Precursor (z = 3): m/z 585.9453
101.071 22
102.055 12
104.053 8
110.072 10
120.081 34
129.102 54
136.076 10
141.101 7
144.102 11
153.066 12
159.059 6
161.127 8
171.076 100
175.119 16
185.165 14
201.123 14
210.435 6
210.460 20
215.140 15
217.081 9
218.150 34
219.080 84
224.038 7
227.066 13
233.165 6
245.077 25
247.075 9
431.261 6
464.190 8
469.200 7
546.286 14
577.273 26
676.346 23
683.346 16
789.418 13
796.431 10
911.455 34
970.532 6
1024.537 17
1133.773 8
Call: no confident match
Neutral mass: 1754.814 Da

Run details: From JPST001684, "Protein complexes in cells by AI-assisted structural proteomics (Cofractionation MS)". The sample was taken from Bacillus subtilis subsp. subtilis str. 168. Recorded for this sample: strain: 168. Proteins were digested with trypsin. The mass spectrometer was Q Exactive.